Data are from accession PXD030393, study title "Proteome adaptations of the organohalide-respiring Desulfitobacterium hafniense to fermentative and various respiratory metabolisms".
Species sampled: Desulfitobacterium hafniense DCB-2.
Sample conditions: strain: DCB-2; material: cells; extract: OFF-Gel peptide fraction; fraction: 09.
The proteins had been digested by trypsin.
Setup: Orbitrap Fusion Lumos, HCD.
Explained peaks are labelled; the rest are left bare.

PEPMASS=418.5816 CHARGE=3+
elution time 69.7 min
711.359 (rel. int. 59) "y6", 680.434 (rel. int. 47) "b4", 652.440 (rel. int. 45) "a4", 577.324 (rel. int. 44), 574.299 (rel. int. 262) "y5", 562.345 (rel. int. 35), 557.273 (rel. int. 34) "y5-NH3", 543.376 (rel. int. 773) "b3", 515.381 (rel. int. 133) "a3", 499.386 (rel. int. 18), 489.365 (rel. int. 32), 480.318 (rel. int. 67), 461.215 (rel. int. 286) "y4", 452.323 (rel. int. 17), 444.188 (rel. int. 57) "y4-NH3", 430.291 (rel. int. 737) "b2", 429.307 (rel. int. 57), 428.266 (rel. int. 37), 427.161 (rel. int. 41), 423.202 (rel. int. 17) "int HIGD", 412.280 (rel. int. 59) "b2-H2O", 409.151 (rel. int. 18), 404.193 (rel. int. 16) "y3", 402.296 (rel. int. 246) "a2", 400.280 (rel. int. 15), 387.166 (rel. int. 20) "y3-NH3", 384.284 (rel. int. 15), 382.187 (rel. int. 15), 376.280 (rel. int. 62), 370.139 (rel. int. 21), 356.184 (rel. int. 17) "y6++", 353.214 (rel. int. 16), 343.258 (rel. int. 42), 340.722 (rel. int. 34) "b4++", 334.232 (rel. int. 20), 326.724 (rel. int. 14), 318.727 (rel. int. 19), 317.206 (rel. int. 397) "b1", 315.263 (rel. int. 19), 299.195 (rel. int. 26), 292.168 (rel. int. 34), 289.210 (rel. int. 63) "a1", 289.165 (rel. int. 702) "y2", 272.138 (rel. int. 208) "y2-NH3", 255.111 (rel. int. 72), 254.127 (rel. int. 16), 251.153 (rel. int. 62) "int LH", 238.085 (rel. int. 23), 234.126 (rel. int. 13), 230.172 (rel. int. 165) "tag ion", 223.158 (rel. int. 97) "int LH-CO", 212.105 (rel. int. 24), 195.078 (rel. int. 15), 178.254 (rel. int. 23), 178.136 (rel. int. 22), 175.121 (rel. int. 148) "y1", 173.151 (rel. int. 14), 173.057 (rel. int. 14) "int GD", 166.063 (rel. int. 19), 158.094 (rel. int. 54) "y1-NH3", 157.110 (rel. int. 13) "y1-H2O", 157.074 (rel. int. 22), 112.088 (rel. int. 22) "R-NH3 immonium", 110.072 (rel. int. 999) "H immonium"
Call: [+229.1629]-SILHIGDNR (prob. 0.99)
Share of listed intensity explained: 86%
Bonds covered: 8 of 8
Protein match: HAD superfamily hydrolase-like protein (Dhaf_4177, B8FTU3)
Species: Desulfitobacterium hafniense
Observed mass: 1252.723 Da
Residues whose order the peaks leave open: none